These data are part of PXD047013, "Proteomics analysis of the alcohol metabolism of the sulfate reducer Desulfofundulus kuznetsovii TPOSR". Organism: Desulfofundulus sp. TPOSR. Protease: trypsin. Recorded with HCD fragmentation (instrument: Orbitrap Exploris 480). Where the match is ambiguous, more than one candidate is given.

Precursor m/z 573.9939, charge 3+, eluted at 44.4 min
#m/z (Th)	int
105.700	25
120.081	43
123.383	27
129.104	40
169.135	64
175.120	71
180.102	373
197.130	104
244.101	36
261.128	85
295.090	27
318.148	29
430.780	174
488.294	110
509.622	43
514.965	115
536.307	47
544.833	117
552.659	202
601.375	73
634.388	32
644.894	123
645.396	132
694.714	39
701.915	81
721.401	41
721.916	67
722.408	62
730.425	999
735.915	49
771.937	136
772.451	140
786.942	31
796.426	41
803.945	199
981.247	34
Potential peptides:
- LM(ox)GNSLLDIIVFGRR (confident, 99%)
Modified residues: oxidation on M2; Formula: C76H130N22O21S; Calculated monoisotopic mass: 1718.9502 Da; Cleavages seen: 10 of 14
Peak identities:
175.120 y1
634.388 y5
430.780 y7^2+
488.294 y8^2+
544.833 y9^2+
601.375 y10^2+
644.894 y11^2+
701.915 y12^2+
730.425 y13^2+
803.945 y14^2+
261.128 b2
318.148 b3
721.916 y13-17^2+
197.130 b2-64
796.426 b8-64
552.659 precursor-64^3+
120.081 F immonium
645.396 y11^2+ isotope